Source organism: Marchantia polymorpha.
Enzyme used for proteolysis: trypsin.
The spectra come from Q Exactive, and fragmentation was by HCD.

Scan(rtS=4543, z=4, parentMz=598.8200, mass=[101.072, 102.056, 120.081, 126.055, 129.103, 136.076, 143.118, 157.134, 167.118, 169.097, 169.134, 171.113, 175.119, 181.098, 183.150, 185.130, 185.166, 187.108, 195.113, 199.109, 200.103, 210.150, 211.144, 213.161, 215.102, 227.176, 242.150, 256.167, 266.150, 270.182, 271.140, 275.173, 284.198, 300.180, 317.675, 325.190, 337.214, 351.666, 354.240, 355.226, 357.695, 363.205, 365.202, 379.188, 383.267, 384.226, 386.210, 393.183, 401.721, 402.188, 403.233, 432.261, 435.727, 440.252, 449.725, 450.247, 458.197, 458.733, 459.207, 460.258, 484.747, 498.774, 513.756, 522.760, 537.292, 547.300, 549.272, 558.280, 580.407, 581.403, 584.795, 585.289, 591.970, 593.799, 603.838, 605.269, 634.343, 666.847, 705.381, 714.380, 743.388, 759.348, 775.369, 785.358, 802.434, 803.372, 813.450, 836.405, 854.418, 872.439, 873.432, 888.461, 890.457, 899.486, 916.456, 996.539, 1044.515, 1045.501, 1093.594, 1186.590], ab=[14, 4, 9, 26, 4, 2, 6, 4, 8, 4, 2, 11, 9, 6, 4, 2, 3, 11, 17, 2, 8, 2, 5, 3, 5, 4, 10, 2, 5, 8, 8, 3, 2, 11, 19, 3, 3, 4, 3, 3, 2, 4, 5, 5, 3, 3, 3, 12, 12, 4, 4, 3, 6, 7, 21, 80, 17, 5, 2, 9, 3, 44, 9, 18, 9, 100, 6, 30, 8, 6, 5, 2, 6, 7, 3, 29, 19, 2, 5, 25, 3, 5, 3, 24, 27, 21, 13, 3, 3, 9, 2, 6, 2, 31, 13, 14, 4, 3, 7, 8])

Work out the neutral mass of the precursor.
(m/z − 1.00728) × 4 = 2391.251 Da.

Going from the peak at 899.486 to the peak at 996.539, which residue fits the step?
A difference of 97.053 is observed; it matches proline (P), residue mass 97.053.

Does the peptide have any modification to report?
No, nothing to report.

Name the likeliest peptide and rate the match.
RGEDFPTLQAALPPPPAPPQHR [near certain]

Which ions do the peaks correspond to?
101.07 (immonium Q), 102.06 (immonium E), 120.08 (immonium F), 157.13 (internal AL-CO), 167.12 (internal PP-CO), 169.10 (internal PA), 171.11 (internal PT-CO), 175.12 (y1), 181.10 (internal PT-H2O), 183.15 (internal LP-CO), 185.13 (internal AL), 195.11 (internal PP), 199.11 (internal PT), 200.10 (internal QA), 211.14 (internal LP), 242.15 (internal LQ), 256.17 (internal AAL), 266.15 (internal PPA), 271.14 (internal QAA), 317.68 (y5^2+), 351.67 (b6^2+), 363.21 (internal PPPA), 365.20 (y10^3+), 384.23 (internal LQAA), 393.18 (b7-H2O^2+), 401.72 (y7^2+), 402.19 (b7^2+), 440.25 (internal PTLQ), 449.73 (b8-H2O^2+), 450.25 (y8^2+), 458.20 (b4), 458.73 (b8^2+), 460.26 (internal PPPPA), 498.77 (y9^2+), 513.76 (b9-H2O^2+), 522.76 (b9^2+), 537.29 (y4), 547.30 (y10^2+), 549.27 (b10-H2O^2+), 558.28 (b10^2+), 584.80 (b11-H2O^2+), 585.29 (b11-NH3^2+), 593.80 (b11^2+), 603.84 (y11^2+), 605.27 (b5), 634.34 (y5), 705.38 (y6), 785.36 (b7-H2O), 802.43 (y7), 803.37 (b7), 888.46 (a8), 899.49 (y8), 916.46 (b8), 996.54 (y9), 1044.52 (b9), 1093.59 (y10), 1186.59 (b11)

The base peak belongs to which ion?
The identity of the m/z 547.300 peak is y10^2+: the last 10 residues (PPPPAPPQHR), charge 2+.

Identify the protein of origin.
BAT2 N-terminal domain-containing protein (AXG93_4291s1000, A0A176VQG3), residues 267 to 288; it is shared, with other genes numbering 1.